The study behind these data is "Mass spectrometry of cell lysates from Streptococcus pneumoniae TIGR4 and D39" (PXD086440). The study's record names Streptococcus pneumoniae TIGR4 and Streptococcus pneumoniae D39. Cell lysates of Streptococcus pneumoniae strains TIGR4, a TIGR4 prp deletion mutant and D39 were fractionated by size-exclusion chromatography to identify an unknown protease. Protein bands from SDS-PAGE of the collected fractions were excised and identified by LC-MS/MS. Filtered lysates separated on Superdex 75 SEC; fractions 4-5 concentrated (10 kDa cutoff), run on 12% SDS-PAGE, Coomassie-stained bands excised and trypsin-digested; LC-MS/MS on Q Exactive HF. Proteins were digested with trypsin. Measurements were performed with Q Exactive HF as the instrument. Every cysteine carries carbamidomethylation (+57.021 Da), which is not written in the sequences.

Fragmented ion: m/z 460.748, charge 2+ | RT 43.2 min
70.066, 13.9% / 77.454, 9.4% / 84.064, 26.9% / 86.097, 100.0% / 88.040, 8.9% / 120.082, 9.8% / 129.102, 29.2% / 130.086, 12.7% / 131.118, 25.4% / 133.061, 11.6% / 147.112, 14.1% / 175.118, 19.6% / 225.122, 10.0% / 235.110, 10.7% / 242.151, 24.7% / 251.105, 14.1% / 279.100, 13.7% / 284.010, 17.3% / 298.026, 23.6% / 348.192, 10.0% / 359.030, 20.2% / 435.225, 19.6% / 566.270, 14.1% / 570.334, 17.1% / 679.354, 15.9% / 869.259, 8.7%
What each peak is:
y1+ +K	147.112
y3+ +NS	348.192
y4+ +S	435.225
y5+ +M	566.270
y6+ +L	679.354
b2+ +IQ	242.151
y1-H2O+	129.102
y1-NH3+	130.086
b2-NH3+	225.122
L/I immonium	86.097
Ranking:
1) IQLMSNSK, 99%
Modifications: none | Chemical formula: C38H69N11O13S | Intensity explained: 50% | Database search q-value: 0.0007 | Protein: Elongation factor 4 (lepA, Q04KB7)